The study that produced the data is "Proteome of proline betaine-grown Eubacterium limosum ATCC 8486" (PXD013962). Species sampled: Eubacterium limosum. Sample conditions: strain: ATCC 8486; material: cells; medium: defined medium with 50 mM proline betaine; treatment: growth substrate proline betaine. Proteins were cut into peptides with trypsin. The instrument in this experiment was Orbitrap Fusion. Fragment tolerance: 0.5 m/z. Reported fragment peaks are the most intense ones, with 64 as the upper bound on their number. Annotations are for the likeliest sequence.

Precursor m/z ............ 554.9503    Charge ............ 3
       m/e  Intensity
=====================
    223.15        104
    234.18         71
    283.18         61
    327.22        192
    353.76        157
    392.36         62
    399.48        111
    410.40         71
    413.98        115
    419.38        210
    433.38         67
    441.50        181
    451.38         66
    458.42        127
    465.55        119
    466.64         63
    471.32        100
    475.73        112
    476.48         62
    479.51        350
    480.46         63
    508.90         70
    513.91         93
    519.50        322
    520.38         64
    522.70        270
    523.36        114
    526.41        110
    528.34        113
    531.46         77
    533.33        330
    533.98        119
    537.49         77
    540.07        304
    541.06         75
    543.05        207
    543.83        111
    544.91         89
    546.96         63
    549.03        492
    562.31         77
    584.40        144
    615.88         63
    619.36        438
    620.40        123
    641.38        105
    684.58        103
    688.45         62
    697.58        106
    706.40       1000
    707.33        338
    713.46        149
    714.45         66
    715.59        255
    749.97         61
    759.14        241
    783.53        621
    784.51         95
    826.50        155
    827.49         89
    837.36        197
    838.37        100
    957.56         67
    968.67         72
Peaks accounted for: 234.18 is y2 +SK, 433.38 is y4 +QA, 562.31 is y5 +E, 619.36 is y6 +G, 706.40 is y7 +S, 353.76 is y7++, 837.36 is y8 +M, 419.38 is y8++, 475.73 is y9++ +I, 540.07 is y10++ +E, 471.32 is b5, 584.40 is b6 +I, 713.46 is b7 +E, 826.50 is b8 +I, 413.98 is b8++, 957.56 is b9 +M, 479.51 is b9++, 522.70 is b10++ +S, 615.88 is b12++ +GE, 715.59 is b14++ +QA, 759.14 is b15++ +S, 688.45 is y7-H2O, 410.40 is y8-H2O++, 531.46 is y10-H2O++, 283.18 is b3-H2O, 513.91 is b10-H2O++, 749.97 is b15-H2O++, 549.03 is precursor-H2O+++, 620.40 is y6 iso1, 707.33 is y7 iso1, 714.45 is b7 iso1, 827.49 is b8 iso1, 838.37 is y8 iso1
Possible peptides: {"GKDGLIEIMSGEQASK": "very strong, 99%"}
Calculated mass: 1661.8294 Da
Mass error: -0.2 ppm
Matched intensity: 60%
Stretches of unproven order: G1-L5, Q13-A14